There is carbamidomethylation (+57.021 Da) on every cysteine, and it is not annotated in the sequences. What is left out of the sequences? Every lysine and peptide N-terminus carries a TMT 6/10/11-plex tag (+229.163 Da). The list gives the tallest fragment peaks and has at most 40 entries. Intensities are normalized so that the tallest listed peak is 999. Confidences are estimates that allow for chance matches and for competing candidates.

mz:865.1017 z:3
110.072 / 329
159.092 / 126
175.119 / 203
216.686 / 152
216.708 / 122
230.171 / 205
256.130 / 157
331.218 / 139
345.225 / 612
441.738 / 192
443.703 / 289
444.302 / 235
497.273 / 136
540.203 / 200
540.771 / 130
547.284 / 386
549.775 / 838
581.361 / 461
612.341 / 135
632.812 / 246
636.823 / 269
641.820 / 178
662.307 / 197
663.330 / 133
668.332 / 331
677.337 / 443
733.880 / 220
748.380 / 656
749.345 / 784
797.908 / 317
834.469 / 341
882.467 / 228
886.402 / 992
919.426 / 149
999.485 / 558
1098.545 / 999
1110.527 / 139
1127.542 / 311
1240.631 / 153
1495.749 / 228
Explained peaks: 175.119 y1 +R, 345.225 y3 +LG, 547.284 y5 +SD, 662.307 y6 +D, 749.345 y7 +S, 886.402 y8 +H, 443.703 y8^2, 999.485 y9 +L, 1127.542 y10 +Q, 1240.631 y11 +L, 1495.749 y14 +PSA, 748.380 y14^2, 331.218 b1 +T, 444.302 b2 +L, 581.361 b3 +H, 882.467 b5 +WD, 441.738 b5^2, 1098.545 b7 +TD, 549.775 b7^2, 641.820 b9^2 +PS, 677.337 b10^2 +A, 733.880 b11^2 +L, 797.908 b12^2 +Q, 1110.527 y10-NH3, 540.771 b7-H2O^2, 632.812 b9-H2O^2, 668.332 b10-H2O^2, 256.130 int. PSA, 497.273 int. PSALQ, 110.072 Imm-H, 159.092 Imm-W, 230.171 tag ion
Possible identities: {"TLHWDTDPSALQLHSDSDLGR": "99%"}
Molecular formula: C109[13C]4H174N31[15N]O38
Mass error: +2.4 ppm
Share of listed intensity explained: 88%
Bond coverage: 15 of 20
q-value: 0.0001
From protein: Cytoplasmic dynein 1 intermediate chain 2 (Dync1i2, Q62871)
Position in protein: 113-133
Protein's organism: Rattus norvegicus

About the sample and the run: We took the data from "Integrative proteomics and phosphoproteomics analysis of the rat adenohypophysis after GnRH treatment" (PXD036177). organism=Rattus norvegicus. Sample conditions: material: adenohypophysis; multiplexed conditions: negative control and GnRH (gonadorelin) treated. The digest was prepared with trypsin. Fragmentation was carried out by HCD, with Q Exactive HF as the instrument.